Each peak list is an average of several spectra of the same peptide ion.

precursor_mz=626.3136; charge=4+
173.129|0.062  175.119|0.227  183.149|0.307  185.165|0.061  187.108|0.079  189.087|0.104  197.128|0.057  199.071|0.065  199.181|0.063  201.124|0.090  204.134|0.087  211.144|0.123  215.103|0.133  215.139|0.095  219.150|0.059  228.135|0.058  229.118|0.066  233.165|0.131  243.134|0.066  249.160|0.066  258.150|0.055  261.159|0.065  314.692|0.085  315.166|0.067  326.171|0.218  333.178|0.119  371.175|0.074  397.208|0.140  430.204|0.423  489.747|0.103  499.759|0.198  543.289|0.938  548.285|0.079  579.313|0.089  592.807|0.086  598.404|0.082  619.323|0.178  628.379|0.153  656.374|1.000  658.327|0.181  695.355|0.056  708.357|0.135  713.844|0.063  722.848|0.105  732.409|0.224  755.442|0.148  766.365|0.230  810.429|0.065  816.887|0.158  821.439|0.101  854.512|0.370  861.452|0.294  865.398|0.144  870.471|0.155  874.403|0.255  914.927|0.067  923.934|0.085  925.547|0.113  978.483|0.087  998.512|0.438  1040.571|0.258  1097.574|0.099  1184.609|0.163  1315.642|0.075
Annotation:
y1 +R	175.119
y4 +EML	548.285
y5 +A	619.323
y6 +L	732.409
y7 +E	861.452
y8 +H	998.512
y8 2+	499.759
y9 +V	1097.574
y10 +S	1184.609
y10 2+	592.807
y11 +M	1315.642
y11 2+	658.327
y12 2+ +E	722.848
y13 2+ +S	766.365
y14 2+ +T	816.887
y15 2+ +D	874.403
y16 2+ +V	923.934
b4	430.204
b5 +L	543.289
b6 +I	656.374
b7 +V	755.442
b8 +D	870.471
y12-H2O 2+	713.844
y15-H2O 2+	865.398
y16-H2O 2+	914.927
a6	628.379
internal SV	187.108
internal TS	189.087
internal DL-CO	201.124
internal VD	215.103
internal EL-CO	215.139
internal DL	229.118
internal EL	243.134
Sequence: SRADLIVDTSEMSVHELAEMLR, very high
Matched intensity: 67%; From protein: RNase adapter protein RapZ (rapZ, P0A894); Protein positions: 128-149; Species: Escherichia coli; Residues whose order the peaks leave open: S1-D4, E19-L21

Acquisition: Species of origin: Escherichia coli. Tandem mass spectra were obtained by HCD.